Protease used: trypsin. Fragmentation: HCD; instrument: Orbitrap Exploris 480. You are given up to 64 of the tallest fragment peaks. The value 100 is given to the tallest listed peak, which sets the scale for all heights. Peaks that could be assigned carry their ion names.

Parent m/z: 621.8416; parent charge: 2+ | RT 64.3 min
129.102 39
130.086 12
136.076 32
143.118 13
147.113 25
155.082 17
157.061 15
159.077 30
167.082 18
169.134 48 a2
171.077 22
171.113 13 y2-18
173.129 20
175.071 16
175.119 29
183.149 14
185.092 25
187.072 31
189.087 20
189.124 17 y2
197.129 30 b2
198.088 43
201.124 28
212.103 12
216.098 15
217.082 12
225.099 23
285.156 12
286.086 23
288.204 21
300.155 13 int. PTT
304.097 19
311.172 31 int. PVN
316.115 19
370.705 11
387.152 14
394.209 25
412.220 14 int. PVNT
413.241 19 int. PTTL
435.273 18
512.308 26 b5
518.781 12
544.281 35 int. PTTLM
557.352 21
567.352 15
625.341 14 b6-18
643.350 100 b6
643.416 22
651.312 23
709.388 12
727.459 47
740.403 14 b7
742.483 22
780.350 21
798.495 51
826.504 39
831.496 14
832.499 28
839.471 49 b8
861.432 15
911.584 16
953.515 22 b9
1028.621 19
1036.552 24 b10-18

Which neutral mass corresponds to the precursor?
The calculation (m/z − 1.00728) × 2 returns 1241.669 Da.

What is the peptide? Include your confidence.
VPTTLMPVNTVA, 98%

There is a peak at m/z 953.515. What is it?
The signal at m/z 953.515 is annotated b9: the first 9 residues (VPTTLMPVN), charge 1+.

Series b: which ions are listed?
b2, b5, b6, b7, b8 and b9.

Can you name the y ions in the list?
y2.

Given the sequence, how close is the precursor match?
Using the theoretical m/z of 621.8418, one obtains an error of -0.3 ppm.